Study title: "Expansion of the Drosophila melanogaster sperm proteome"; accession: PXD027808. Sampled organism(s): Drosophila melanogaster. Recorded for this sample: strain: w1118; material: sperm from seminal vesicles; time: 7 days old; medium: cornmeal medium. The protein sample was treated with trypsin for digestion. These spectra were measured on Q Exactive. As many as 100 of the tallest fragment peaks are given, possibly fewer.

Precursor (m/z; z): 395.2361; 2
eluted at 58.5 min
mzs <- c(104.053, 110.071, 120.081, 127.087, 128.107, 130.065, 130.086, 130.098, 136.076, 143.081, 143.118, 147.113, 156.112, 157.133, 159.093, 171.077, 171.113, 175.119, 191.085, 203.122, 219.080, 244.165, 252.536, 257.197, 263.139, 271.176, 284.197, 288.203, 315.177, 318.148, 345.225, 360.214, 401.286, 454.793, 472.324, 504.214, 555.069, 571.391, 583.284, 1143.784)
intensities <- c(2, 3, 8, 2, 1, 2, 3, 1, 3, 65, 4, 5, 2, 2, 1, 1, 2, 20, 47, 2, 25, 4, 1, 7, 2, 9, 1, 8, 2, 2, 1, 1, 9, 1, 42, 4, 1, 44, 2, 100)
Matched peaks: {"175.119": "y(1) +R", "288.203": "y(2) +L", "401.286": "y(3) +L", "472.324": "y(4) +A", "571.391": "y(5) +V", "219.080": "b(2) +SM", "318.148": "b(3) +V", "271.176": "y(2)-NH3", "191.085": "a(2)", "143.118": "int VA-CO", "171.113": "int VA", "284.197": "int VAL", "104.053": "imm. M"}
Sequence: SMVALLR, secure
PTMs: none; Precursor mass error: -0.2 ppm; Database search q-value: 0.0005